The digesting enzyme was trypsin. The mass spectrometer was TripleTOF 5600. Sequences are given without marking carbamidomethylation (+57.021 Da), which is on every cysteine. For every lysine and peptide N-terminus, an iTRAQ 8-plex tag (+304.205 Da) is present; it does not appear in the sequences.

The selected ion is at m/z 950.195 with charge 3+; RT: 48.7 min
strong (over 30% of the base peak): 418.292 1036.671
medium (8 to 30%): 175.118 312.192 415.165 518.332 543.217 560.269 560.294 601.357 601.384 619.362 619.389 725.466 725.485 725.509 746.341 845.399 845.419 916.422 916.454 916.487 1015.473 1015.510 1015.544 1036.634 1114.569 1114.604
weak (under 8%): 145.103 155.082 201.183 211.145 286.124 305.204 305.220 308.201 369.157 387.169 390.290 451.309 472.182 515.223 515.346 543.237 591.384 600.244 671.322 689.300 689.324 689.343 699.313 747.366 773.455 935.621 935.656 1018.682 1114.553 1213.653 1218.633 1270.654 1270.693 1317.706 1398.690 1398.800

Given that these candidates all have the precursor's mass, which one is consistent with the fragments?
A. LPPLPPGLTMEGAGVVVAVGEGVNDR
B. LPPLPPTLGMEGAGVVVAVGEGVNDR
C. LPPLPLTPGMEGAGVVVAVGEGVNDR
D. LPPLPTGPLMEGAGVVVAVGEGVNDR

C. b and y ion matches: 13 for A, 13 for B, 15 for C and 13 for D.

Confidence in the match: near certain, 99%
Fragment annotation: 155.082: internal PG, 175.118: y1, 211.145: internal PL, 286.124: internal PGM, 312.192: internal PLT, 387.169: y3-NH3, 415.165: internal PGME, 418.292: b1, 472.182: internal PGMEG, 515.346: b2, 518.332: internal PPLPL, 560.269: y5, 671.322: y6-H2O, 689.324: y6, 725.485: b4, 746.341: y7, 845.419: y8, 916.454: y9, 935.621: b6, 1015.510: y10, 1036.671: b7, 1114.569: y11, 1213.653: y12, 1270.693: y13